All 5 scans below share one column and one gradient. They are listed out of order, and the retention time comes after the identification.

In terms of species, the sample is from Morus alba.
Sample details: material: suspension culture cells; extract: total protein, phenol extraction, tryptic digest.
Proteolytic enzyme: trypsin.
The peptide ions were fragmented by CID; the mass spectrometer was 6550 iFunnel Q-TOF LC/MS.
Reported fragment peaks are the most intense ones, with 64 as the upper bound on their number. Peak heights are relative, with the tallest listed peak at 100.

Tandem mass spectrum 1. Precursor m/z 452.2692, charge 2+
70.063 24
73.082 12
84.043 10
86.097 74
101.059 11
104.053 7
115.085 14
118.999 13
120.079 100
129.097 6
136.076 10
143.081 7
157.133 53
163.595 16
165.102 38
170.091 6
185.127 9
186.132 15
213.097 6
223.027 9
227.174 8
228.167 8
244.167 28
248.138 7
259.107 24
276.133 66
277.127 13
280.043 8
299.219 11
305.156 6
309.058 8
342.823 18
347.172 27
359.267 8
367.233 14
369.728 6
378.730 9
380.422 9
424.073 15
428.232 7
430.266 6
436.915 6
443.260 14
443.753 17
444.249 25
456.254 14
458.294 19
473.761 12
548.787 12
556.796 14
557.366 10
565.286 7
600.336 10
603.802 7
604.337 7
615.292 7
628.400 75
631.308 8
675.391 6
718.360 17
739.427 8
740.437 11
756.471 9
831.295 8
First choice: FQAVTLPK
Match confidence: highly likely, 95%
Peak labels: 244.17 (y2), 458.29 (y4), 557.37 (y5), 628.40 (y6), 756.47 (y7), 378.73 (y7++), 276.13 (b2), 347.17 (b3), 369.73 (y7-H2O++), 259.11 (b2-NH3), 428.23 (b4-H2O), 739.43 (b7-H2O), 248.14 (a2), 443.26 (p-H2O++), 443.75 (p-NH3++), 70.06 (imm P), 84.04 (imm Q-NH3), 86.10 (imm L/I), 120.08 (imm F)
Elution time: 44.4 minutes

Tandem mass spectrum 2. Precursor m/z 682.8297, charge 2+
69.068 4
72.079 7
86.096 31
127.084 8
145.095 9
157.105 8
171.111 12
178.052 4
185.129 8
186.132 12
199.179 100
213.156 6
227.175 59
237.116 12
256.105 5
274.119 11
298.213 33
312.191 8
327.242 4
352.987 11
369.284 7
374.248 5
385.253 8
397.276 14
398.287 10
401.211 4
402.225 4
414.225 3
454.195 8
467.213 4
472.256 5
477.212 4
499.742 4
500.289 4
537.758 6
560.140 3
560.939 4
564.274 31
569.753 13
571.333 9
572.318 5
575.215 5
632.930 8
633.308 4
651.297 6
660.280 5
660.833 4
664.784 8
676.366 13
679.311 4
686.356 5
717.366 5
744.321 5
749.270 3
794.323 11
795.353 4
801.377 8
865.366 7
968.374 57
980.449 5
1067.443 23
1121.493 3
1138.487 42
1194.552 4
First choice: IIAVCADDPEYR
Match confidence: almost certain, 99%
Peak labels: 564.27 (y4), 679.31 (y5), 794.32 (y6), 865.37 (y7), 968.37 (y8), 1067.44 (y9), 1138.49 (y10), 569.75 (y10++), 227.18 (b2), 298.21 (b3), 397.28 (b4), 500.29 (b5), 571.33 (b6), 686.36 (b7), 801.38 (b8), 199.18 (a2), 369.28 (a4), 171.11 (internal AV), 185.13 (internal IA), 274.12 (internal AVC), 72.08 (imm V), 86.10 (imm L/I)
Elution time: 45.2 minutes

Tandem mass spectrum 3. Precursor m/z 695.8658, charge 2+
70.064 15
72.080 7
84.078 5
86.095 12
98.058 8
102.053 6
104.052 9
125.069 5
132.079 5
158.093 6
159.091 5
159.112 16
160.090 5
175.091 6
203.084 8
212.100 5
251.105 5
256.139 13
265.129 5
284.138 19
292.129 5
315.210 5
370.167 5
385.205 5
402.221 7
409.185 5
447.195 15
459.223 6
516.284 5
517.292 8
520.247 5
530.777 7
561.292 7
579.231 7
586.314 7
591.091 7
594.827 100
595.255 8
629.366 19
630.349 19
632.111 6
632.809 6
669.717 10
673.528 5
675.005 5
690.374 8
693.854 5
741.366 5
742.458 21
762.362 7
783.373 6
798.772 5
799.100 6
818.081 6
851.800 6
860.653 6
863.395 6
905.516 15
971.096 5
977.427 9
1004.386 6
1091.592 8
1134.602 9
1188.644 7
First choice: MAPWYLLNAVGR
Match confidence: almost certain, 99%
Peak labels: 516.28 (y5), 629.37 (y6), 742.46 (y7), 905.52 (y8), 1091.59 (y9), 1188.64 (y10), 594.83 (y10++), 630.35 (y11++), 203.08 (b2), 762.36 (b6), 158.09 (y1-NH3), 586.31 (y10-NH3++), 175.09 (a2), 284.14 (internal PW), 70.06 (imm P), 72.08 (imm V), 86.10 (imm L/I), 104.05 (imm M), 159.09 (imm W)
Elution time: 84.1 minutes

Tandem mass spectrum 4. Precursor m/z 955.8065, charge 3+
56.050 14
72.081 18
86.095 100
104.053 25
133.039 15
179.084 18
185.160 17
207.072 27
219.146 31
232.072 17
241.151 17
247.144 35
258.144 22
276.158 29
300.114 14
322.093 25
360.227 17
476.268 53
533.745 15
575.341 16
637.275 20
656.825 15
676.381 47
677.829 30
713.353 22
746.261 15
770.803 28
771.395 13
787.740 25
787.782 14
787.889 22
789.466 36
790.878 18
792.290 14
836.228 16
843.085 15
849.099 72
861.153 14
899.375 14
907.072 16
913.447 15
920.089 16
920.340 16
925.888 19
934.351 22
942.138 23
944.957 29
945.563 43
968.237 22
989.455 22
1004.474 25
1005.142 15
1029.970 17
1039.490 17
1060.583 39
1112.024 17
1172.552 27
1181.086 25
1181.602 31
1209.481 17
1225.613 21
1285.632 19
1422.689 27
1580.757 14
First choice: FVLPENANTDAISAMCQDGVLTVTVEK
Match confidence: almost certain, 99%
Peak labels: 276.16 (y2), 476.27 (y4), 575.34 (y5), 676.38 (y6), 789.47 (y7), 945.56 (y9), 1060.58 (y10), 1422.69 (y13), 1580.76 (y15), 790.88 (y15++), 247.14 (b2), 360.23 (b3), 771.40 (b7), 1172.55 (b11), 1285.63 (b12), 258.14 (y2-H2O), 1039.49 (y20-NH3++), 219.15 (a2), 232.07 (internal CQ), 72.08 (imm V), 86.10 (imm L/I), 104.05 (imm M)
Elution time: 94.4 minutes

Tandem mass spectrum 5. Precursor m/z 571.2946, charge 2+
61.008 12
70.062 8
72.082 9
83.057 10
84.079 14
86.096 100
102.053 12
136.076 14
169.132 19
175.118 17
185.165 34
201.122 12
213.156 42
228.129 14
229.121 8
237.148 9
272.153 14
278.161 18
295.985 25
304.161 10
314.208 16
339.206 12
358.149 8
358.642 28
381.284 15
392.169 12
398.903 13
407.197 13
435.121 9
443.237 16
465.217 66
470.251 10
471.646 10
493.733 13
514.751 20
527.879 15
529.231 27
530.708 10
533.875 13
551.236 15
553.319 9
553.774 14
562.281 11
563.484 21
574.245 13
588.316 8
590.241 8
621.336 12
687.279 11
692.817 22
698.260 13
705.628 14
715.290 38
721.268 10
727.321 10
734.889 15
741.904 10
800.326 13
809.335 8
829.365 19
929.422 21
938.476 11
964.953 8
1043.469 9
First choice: LVTLGEHGC[Carbamidomethyl]R
Match confidence: almost certain, 99%
Peak labels: 175.12 (y1), 392.17 (y3), 529.23 (y4), 715.29 (y6), 358.15 (y6++), 929.42 (y8), 465.22 (y8++), 514.75 (y9++), 213.16 (b2), 314.21 (b3), 698.26 (y6-NH3), 185.17 (a2), 562.28 (p-H2O++), 201.12 (internal VT), 72.08 (imm V), 86.10 (imm L/I)
Elution time: 55.1 minutes